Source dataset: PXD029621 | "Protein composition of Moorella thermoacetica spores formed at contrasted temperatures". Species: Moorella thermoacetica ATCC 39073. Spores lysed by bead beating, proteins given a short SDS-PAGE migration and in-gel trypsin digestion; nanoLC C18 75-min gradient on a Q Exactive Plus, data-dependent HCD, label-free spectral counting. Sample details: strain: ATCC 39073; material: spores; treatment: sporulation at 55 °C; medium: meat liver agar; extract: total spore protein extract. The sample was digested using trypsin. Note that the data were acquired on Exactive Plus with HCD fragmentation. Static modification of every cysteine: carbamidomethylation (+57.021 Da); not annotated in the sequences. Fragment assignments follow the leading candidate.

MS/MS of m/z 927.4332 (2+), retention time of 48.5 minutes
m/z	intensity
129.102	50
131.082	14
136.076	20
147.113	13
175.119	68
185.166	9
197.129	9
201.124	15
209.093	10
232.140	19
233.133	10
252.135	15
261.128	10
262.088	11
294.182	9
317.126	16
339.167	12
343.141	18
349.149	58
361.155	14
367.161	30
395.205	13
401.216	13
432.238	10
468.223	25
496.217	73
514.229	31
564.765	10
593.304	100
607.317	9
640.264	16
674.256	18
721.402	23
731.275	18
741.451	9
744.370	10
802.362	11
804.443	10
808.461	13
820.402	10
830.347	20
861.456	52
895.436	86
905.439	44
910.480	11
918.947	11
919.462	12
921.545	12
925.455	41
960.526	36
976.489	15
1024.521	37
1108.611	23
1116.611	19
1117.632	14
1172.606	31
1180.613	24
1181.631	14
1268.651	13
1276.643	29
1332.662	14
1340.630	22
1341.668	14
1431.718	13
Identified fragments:
y1 +R 175.119
y2 +G 232.140
y3 +Y 395.205
y5 +PT 593.304
y6 +K 721.402
y8 +GM[Oxidation] 925.455
y9 +V 1024.521
y11 +GV 1180.613
y12 +C 1340.630
y13^2+ +F 744.370
b2 +[Gln->pyro-Glu]-QP 209.093
b4 +AS 367.161
b5 +F 514.229
b6 +C 674.256
b7 +G 731.275
b8 +V 830.347
y8-64 861.456
y9-64 960.526
y11-64 1116.611
y12-64 1276.643
b4-18 349.149
b5-18 496.217
a3 252.135
a4 339.167
parent-64^2+ 895.436
internal CGV 317.126
imm(Y) 136.076
Likeliest peptide: [Gln->pyro-Glu]-QPASFCGVVGM[Oxidation]KPTYGR
Confidence in the match: 0.99
Modifications: cyclisation to pyroglutamate on the N-terminus and oxidation on M11
Theoretical neutral mass: 1852.8600 Da
Error: -4.4 ppm
Explained intensity: 62%
Bonds covered: 12 of 16
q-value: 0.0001
Residues whose order the peaks leave open: Q1-P2, A3-S4, G10-M11, P13-T14